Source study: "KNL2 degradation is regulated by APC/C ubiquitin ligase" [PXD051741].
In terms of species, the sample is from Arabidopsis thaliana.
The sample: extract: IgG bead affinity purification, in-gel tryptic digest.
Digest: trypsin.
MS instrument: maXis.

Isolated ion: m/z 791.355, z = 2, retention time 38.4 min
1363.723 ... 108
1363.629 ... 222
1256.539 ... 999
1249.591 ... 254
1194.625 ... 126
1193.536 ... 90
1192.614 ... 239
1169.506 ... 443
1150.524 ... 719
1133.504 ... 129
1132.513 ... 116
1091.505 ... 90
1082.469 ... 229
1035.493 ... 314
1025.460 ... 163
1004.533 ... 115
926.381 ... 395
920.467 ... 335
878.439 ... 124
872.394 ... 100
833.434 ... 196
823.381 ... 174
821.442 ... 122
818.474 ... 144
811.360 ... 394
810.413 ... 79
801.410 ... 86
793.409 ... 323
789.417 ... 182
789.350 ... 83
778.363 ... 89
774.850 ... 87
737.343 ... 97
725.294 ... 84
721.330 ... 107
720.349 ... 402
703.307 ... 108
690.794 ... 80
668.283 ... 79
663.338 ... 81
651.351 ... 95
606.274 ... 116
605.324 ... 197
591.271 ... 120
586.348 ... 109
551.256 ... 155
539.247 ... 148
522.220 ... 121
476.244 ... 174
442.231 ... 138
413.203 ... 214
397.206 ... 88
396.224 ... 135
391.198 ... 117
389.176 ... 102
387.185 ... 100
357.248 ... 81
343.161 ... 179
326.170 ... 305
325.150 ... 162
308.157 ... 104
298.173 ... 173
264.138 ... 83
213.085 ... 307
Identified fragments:
476.244 y4+
591.271 y5+
811.360 y7+
926.381 y8+
1025.460 y9+
1082.469 y10+
1169.506 y11+
1256.539 y12+
213.085 b2+
326.170 b3+
413.203 b4+
308.157 b3-H2O+
539.247 b6-H2O+
298.173 a3+
First choice: (+26.02)-DAISSGVDGYDAETR (prob. 0.80) / another sequence or form (prob. 0.20)
Observed mass: 1580.695 Da